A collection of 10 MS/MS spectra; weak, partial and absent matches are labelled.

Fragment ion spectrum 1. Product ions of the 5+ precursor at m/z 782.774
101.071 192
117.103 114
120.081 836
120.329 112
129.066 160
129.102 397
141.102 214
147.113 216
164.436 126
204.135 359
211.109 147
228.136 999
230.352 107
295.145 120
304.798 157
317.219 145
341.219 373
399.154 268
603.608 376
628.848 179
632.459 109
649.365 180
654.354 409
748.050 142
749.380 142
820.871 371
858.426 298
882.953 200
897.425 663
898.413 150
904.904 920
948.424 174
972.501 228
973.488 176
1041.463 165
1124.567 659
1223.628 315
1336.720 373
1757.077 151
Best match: GAQTASHMIKPDLFFALDASPAN(+0.98)DMSGDKNEFGQLGK, 40%; alternatively GAQTASHMIKPDLFFALDASPANDMSGDKN(+0.98)EFGQLGK, 40%
These differ only in where the modification sits.
Neutral mass: 3908.834 Da
Fragment matches (first sequence): 904.904 [y17++] | 120.081 [imm(F)] | 897.425 [b9] | 129.102 [y1-H2O] | 603.608 [y17+++] | 820.871 [y15++] | 204.135 [y2] | 858.426 [b16++] | 399.154 [internal-PAN(+0.98)D] | 972.501 [b18++] | 147.113 [y1] | 101.071 [a2] | 649.365 [y6] | 948.424 [y18++] | 1041.463 [y20++] | 129.066 [b2] | 317.219 [y3] | 749.380 [b14++] | 295.145 [internal-FF]

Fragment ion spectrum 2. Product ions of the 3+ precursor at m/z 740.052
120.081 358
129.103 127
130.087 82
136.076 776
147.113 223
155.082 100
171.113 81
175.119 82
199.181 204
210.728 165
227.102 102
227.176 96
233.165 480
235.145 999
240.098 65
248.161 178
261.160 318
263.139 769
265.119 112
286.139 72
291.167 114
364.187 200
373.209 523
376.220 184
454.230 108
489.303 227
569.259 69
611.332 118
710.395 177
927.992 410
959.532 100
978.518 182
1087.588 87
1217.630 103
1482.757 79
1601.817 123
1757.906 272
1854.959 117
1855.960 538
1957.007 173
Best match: not identified
Neutral mass: 2217.134 Da

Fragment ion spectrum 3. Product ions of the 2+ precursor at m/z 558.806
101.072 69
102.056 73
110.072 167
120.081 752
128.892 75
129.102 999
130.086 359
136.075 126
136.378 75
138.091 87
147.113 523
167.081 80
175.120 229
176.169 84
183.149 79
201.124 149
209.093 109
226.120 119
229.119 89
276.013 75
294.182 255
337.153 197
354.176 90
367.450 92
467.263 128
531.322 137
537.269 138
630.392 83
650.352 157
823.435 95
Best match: KN(-17.03)QLINEFK, 75%
Neutral mass: 1115.597 Da
Fragment matches: 129.102 [y1-H2O] | 120.081 [imm(F)] | 147.113 [y1] | 130.086 [y1-NH3] | 294.182 [y2] | 337.153 [b3-NH3] | 650.352 [y5] | 537.269 [y4] | 467.263 [b4] | 226.120 [b2] | 209.093 [b2-NH3] | 823.435 [b7] | 354.176 [b3] | 102.056 [imm(E)] | 101.072 [imm(Q)]

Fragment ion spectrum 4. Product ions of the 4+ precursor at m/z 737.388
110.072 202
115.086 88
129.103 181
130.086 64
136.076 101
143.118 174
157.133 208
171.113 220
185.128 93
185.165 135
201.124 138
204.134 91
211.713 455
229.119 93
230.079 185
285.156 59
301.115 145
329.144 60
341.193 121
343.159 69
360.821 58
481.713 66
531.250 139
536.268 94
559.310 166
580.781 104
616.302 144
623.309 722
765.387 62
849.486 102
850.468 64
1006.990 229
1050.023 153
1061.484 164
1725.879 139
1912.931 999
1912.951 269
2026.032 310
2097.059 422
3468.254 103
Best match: VIKTEEERFHETLNEGLAILSEM(+15.99)IK via the M+1 peak, 60%
Neutral mass: 2945.523 Da (M+1 peak)
Fragment matches: 1912.931 [b16] | 623.309 [y5] | 2097.059 [b18] | 2026.032 [b17] | 171.113 [internal-GL] | 157.133 [internal-LA-CO] | 110.072 [imm(H)] | 129.103 [y1-H2O] | 143.118 [internal-GL-CO] | 559.310 [y5-CH4SO] | 301.115 [internal-NEG] | 201.124 [internal-LS] | 185.165 [a2] | 849.486 [y7] | 536.268 [y4] | 185.128 [internal-LA] | 130.086 [y1-NH3]

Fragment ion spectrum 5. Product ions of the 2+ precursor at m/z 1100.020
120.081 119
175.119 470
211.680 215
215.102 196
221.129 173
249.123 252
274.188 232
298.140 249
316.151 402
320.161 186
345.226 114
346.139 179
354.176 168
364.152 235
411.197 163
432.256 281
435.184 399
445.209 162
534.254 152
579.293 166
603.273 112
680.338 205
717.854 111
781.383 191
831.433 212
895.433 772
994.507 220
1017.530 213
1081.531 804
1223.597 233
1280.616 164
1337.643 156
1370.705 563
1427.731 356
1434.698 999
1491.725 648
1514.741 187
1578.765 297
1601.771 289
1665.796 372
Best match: not identified
Neutral mass: 2198.025 Da

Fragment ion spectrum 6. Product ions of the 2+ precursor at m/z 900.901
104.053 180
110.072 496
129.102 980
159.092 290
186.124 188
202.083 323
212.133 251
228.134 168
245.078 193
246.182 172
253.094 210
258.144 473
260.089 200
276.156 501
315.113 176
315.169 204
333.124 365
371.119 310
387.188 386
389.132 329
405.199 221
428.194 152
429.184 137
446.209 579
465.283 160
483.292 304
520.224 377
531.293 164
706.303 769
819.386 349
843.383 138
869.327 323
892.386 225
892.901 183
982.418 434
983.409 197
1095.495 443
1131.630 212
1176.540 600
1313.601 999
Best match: N(+0.98)GSEVHDEIIWDEEK, 99%
Cleavages seen: 11 of 14; Species: Bacillus subtilis; Neutral mass: 1799.787 Da; Order not shown by the fragments: G2-S3, D7-E8, E14-K15
Fragment matches: 1313.601 [y10] | 129.102 [y1-H2O] | 706.303 [y5] | 1176.540 [y9] | 276.156 [y2] | 110.072 [imm(H)] | 258.144 [y2-H2O] | 1095.495 [b10] | 982.418 [b9] | 387.188 [y3-H2O] | 520.224 [y4] | 819.386 [y6] | 389.132 [b4] | 869.327 [b8] | 371.119 [b4-H2O] | 159.092 [imm(W)] | 892.386 [parent-NH3++] | 405.199 [y3] | 253.094 [internal-HD] | 260.089 [b3] | 245.078 [internal-DE] | 843.383 [y14++]

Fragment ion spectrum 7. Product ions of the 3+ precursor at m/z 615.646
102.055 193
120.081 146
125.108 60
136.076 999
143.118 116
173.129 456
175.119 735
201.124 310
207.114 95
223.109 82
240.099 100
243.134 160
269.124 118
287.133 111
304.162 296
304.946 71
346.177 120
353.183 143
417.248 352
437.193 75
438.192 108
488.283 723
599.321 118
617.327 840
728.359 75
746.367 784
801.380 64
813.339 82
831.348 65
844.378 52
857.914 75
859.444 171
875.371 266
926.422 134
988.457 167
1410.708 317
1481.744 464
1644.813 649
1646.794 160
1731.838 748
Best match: LSYATSLDLLEEAIER + a sodium ion in place of a proton (+21.982 Da) (site open), 90%
Species: Bacillus subtilis; Neutral mass: 1843.916 Da
Fragment matches: 136.076 [imm(Y)] | 617.327 [y5] | 746.367 [y6] | 1731.838 [y15] | 175.119 [y1] | 488.283 [y4] | 1644.813 [y14] | 1481.744 [y13] | 173.129 [a2] | 417.248 [y3] | 1410.708 [y12] | 201.124 [b2] | 304.162 [y2] | 102.055 [imm(E)] | 859.444 [y7] | 243.134 [internal-LE] | 346.177 [b3-H2O] | 599.321 [y5-H2O] | 287.133 [y2-NH3] | 728.359 [y6-H2O] | 857.914 [y15-NH3++]

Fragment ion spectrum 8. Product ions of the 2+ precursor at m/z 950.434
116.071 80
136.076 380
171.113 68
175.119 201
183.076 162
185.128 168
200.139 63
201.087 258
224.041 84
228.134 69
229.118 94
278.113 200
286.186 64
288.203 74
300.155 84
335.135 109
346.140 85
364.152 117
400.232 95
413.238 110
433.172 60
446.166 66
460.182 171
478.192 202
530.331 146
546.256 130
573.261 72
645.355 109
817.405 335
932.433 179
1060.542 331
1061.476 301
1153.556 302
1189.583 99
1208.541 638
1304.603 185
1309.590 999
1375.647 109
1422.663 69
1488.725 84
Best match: E(+14.02)GYNITFEDGDDEILR, 90%
Cleavages seen: 12 of 15; Species: Bacillus subtilis; Neutral mass: 1898.853 Da; Order not shown by the fragments: E1-G2, G10-D11, E13-I14
Fragment matches: 1309.590 [y11] | 1208.541 [y10] | 136.076 [imm(Y)] | 817.405 [y7] | 1061.476 [y9] | 201.087 [b2] | 478.192 [b4] | 175.119 [y1] | 278.113 [internal-YN] | 932.433 [y8] | 460.182 [b4-H2O] | 183.076 [b2-H2O] | 530.331 [y4] | 364.152 [b3] | 335.135 [internal-GYN] | 645.355 [y5] | 346.140 [b3-H2O] | 116.071 [a1] | 288.203 [y2] | 573.261 [b5-H2O] | 228.134 [internal-NI] | 1422.663 [y12] | 200.139 [internal-NI-CO]

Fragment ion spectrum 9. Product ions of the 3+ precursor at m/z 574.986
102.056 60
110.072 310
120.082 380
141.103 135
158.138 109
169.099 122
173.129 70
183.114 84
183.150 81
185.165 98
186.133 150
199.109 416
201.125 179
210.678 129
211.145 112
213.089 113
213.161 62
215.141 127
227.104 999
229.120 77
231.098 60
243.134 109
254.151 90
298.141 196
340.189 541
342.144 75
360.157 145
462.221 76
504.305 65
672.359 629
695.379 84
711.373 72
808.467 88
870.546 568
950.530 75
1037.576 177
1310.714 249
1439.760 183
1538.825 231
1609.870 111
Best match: LAVQ(+0.98)STDHPTALVLTR, 35%; alternatively LAVQSTDHPTALVLTR via the M+1 peak, 15%
Either deamidation, or the instrument picked a heavier isotope.
Neutral mass: 1721.936 Da
Fragment matches (first sequence): 870.546 [y8] | 110.072 [imm(H)] | 1310.714 [y12] | 1538.825 [y14] | 1439.760 [y13] | 1609.870 [y15] | 711.373 [y13-H2O++] | 504.305 [y9++]

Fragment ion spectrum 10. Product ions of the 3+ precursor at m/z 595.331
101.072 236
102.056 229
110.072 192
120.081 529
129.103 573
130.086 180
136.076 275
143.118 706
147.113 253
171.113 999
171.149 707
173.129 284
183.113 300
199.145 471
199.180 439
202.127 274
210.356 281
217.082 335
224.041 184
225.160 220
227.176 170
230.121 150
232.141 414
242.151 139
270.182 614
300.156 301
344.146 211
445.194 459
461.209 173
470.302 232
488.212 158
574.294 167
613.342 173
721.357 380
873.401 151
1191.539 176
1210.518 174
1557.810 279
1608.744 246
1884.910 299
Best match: LIIRPGQDAVFLNN(+0.98)GR, 70%
Neutral mass: 1782.971 Da
Fragment matches: 120.081 [imm(F)] | 199.180 [a2] | 232.141 [y2] | 721.357 [y6] | 1557.810 [y14] | 101.072 [imm(Q)] | 461.209 [y4] | 227.176 [b2] | 574.294 [y5]

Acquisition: The sample was prepared from Bacillus subtilis subsp. subtilis str. 168. Peptides were generated by digestion with trypsin. The measurements were made on Q Exactive.